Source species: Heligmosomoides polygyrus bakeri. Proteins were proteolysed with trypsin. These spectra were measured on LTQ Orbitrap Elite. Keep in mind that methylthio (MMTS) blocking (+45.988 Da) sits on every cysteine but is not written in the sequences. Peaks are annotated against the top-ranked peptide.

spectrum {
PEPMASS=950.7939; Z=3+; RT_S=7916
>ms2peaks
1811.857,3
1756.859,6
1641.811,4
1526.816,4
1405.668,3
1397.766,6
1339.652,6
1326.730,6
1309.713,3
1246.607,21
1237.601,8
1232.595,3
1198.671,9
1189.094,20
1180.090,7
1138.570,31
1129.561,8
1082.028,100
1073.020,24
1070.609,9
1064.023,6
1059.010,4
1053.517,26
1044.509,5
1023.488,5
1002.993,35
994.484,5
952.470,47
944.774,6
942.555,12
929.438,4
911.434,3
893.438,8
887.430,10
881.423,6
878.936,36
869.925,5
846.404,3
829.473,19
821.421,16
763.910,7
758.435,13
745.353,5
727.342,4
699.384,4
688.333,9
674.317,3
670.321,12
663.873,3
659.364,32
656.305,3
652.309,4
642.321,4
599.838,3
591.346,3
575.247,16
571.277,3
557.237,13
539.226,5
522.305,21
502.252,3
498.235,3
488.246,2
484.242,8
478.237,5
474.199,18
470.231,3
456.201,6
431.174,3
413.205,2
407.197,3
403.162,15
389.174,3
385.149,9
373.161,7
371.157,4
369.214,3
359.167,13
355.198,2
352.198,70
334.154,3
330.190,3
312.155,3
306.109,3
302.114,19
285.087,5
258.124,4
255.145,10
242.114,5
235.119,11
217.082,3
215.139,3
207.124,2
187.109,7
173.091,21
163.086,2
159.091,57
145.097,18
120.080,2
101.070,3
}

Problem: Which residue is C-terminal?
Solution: V = valine.

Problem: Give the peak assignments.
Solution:
mz,ion
255.145,y2 +HV
352.198,y3 +P
522.305,y5 +GL
659.364,y6 +H
758.435,y7 +V
829.473,y8 +A
942.555,y9 +L
1070.609,y10 +Q
1198.671,y11 +Q
599.838,y11(2+)
1326.730,y12 +Q
663.873,y12(2+)
1397.766,y13 +A
699.384,y13(2+)
1526.816,y14 +E
763.910,y14(2+)
821.421,y15(2+) +D
1756.859,y16 +N[Deamidated]
878.936,y16(2+)
952.470,y17(2+) +F
1002.993,y18(2+) +T
1053.517,y19(2+) +T
1082.028,y20(2+) +G
1138.570,y21(2+) +L
1189.094,y22(2+) +T
1246.607,y23(2+) +D
1339.652,y24(2+) +W
893.438,y24(3+)
173.091,b2 +TA
474.199,b4 +WD
575.247,b5 +T
688.333,b6 +L
745.353,b7 +G
846.404,b8 +T
1309.713,y12-NH3
869.925,y16-H2O(2+)
994.484,y18-NH3(2+)
1044.509,y19-H2O(2+)
1073.020,y20-H2O(2+)
1129.561,y21-H2O(2+)
1180.090,y22-H2O(2+)
1237.601,y23-H2O(2+)
557.237,b5-H2O
670.321,b6-H2O
727.342,b7-H2O
929.438,b9-H2O
145.097,a2
207.124,internal PH-CO
215.139,internal TL
217.082,internal DT
235.119,internal PH
258.124,internal AW
302.114,internal WD
385.149,internal WDT-H2O
403.162,internal WDT
101.070,Q immonium
120.080,F immonium
159.091,W immonium

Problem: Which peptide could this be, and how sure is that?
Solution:
- TAWDTLGTTFN[Deamidated]DEAQQQLAVHGLPHV [near certain]